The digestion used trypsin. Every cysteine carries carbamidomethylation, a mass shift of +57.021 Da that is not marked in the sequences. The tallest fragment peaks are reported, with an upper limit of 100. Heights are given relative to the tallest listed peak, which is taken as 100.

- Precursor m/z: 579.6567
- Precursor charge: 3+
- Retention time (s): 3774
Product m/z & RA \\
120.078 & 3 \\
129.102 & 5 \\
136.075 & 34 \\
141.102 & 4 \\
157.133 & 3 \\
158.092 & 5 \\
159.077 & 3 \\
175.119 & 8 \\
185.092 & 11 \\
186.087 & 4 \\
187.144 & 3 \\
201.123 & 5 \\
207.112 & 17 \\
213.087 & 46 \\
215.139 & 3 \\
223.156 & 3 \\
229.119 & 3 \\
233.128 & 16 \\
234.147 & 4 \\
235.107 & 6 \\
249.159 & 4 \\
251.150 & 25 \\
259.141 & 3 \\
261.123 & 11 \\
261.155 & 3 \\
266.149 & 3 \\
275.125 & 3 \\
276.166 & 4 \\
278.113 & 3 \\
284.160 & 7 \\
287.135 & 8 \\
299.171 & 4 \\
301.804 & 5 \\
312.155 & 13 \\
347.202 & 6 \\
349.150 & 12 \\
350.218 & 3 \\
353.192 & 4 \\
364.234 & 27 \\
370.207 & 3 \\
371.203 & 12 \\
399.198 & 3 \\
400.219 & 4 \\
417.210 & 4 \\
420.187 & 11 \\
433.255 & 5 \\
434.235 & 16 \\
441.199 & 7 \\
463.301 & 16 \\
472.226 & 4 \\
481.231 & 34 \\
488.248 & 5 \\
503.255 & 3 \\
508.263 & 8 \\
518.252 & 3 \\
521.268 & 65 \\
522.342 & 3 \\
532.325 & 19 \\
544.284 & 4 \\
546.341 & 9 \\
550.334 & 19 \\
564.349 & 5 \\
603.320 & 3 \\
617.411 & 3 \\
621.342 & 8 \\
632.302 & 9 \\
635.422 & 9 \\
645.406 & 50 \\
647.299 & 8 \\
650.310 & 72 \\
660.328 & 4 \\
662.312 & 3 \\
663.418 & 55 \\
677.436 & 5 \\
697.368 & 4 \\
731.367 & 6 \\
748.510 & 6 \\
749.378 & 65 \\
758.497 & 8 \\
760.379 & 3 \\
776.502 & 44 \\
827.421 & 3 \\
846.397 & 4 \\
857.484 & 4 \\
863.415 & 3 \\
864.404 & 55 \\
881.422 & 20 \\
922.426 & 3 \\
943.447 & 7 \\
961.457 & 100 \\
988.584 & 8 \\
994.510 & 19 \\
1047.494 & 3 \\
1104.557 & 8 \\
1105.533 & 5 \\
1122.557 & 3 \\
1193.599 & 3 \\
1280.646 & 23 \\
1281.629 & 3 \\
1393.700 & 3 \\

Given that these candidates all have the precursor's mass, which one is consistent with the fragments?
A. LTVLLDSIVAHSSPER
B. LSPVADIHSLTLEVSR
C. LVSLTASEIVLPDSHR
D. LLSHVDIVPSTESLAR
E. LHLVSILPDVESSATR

Option: E; peptide: LHLVSILPDVESSATR.

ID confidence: 0.99
Peak labels: 961.457 (y9) | 650.310 (y6) | 749.378 (y7) | 521.268 (y5) | 864.404 (y8) | 663.418 (b6) | 645.406 (b6-H2O) | 213.087 (int PD) | 776.502 (b7) | 481.231 (y9++) | 364.234 (b3) | 251.150 (b2) | 532.325 (b5-H2O) | 550.334 (b5) | 463.301 (b4) | 434.235 (y4) | 312.155 (int PDV) | 185.092 (int PD-CO) | 635.422 (a6) | 632.302 (y6-H2O) | 175.119 (y1) | 758.497 (b7-H2O) | 988.584 (b9) | 441.199 (int PDVE) | 943.447 (y9-H2O) | 731.367 (y7-H2O) | 748.510 (a7) | 347.202 (y3) | 201.123 (int SI) | 158.092 (y1-NH3) | 276.166 (y2) | 417.210 (y4-NH3) | 472.226 (y9-H2O++) | 846.397 (y8-H2O) | 223.156 (a2) | 159.077 (int SA) | 503.255 (y5-H2O) | 350.218 (int HLV) | 259.141 (y2-NH3) | 522.342 (a5) | 229.119 (int VE)